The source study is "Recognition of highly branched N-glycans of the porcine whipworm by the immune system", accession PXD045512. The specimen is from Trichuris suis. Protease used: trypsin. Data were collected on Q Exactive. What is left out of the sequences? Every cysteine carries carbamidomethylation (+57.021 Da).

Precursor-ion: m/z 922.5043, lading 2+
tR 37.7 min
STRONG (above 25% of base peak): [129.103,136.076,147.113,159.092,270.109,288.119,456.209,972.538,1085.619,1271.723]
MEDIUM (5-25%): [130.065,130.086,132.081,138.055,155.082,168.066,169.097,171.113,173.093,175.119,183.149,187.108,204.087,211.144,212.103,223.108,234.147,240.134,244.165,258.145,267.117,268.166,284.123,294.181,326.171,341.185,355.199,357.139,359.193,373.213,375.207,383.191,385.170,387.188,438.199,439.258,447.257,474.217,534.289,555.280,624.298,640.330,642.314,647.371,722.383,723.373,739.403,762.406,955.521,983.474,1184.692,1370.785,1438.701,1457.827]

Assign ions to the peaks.
ion	m/z
y1-H2O	129.103
y1-NH3	130.086
y1	147.113
b2-H2O	155.082
internal VS-H2O	169.097
b2	173.093
internal LP-CO	183.149
internal VS	187.108
internal LP	211.144
y2	234.147
b3-H2O	270.109
b3	288.119
internal PLD	326.171
a4	359.193
b4	387.188
internal LPLD	439.258
y4	447.257
b5-H2O	456.209
b5	474.217
y5	534.289
b6-H2O	555.280
internal PLDLSN	640.330
b7-H2O	642.314
y6	647.371
y7	762.406
y9-NH3	955.521
y9	972.538
y10	1085.619
y11	1184.692
y12	1271.723
y13	1370.785
y14	1457.827

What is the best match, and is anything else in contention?
ATDVSVSVLPLDLSNVSK
Posterior probability: 99%

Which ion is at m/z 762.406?
The ion observed at m/z 762.406 is y7. It represents the last 7 residues (DLSNVSK), charge 1+.

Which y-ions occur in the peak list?
y1, y2, y4, y5, y6, y7, y9, y10, y11, y12, y13 and y14.